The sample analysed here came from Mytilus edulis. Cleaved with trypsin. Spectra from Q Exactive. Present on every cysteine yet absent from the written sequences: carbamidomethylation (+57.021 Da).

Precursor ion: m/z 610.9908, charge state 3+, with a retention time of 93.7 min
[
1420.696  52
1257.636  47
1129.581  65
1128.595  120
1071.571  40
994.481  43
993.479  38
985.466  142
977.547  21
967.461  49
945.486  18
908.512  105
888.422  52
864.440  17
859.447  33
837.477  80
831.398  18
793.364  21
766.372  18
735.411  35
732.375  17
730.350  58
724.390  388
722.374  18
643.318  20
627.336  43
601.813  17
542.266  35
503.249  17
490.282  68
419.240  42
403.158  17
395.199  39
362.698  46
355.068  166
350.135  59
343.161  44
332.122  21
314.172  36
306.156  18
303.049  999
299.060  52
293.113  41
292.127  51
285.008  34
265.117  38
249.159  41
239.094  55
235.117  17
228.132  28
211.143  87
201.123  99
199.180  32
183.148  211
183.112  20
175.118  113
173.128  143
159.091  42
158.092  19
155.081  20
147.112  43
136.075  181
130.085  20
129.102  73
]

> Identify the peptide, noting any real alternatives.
{"TVPIYEGYALPHAIMR": 0.99}

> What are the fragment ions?
y(1) +R: 175.118
y(2) +M: 306.156
y(3) +I: 419.240
y(4) +A: 490.282
y(5) +H: 627.336
y(5)++: 314.172
y(6) +P: 724.390
y(6)++: 362.698
y(7) +L: 837.477
y(8) +A: 908.512
y(9) +Y: 1071.571
y(10) +G: 1128.595
y(11) +E: 1257.636
y(12) +Y: 1420.696
b(2) +TV: 201.123
b(9): 994.481
y(1)-NH3: 158.092
b(2)-H2O: 183.112
a(2): 173.128
internal GYA: 292.127
internal YEG-H2O: 332.122
internal YEG: 350.135
internal PIYE: 503.249
imm. Y: 136.075

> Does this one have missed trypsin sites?
It has none.